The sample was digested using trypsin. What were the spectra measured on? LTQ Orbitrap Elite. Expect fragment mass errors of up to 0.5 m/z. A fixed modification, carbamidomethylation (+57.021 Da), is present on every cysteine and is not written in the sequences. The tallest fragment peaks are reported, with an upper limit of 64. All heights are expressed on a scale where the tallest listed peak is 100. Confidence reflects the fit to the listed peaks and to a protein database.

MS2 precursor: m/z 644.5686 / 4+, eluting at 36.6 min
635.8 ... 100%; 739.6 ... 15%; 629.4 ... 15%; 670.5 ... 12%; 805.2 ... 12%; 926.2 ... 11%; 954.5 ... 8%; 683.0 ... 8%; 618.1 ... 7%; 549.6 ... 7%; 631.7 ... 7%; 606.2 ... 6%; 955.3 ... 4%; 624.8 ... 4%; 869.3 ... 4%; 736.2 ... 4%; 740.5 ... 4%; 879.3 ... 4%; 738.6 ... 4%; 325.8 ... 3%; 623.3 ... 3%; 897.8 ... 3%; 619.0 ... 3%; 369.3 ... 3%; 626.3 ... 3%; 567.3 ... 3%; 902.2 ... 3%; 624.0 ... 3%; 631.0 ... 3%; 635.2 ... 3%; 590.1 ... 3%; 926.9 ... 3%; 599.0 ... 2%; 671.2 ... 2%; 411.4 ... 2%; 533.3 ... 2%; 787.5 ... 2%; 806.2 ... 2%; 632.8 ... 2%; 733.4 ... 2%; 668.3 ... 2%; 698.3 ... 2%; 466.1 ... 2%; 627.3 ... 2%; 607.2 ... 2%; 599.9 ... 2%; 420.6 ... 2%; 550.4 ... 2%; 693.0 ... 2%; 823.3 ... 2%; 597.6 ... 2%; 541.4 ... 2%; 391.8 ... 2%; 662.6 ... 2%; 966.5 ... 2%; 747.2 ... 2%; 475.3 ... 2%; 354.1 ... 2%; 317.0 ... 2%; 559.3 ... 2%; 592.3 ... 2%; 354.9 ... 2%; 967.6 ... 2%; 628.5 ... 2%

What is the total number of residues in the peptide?
Residues: 26.

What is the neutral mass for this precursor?
It comes to 2574.245 Da, via (m/z − 1.00728) × 4.

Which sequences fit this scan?
HVASATTGGGQMLEGLVNDGPEVAHK
ID confidence: firm, 99%

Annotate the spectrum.
466.1 = b_5+, 567.3 = b_6+, 668.3 = b_7+, 670.5 = y_20+++, 683.0 = y_13++, 739.6 = y_14++, 805.2 = y_15++, 926.2 = y_18++, 954.5 = y_19++

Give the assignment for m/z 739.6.
You are looking at y_14++ at m/z 739.6, which corresponds to the last 14 residues (LEGLVNDGPEVAHK), charge 2+.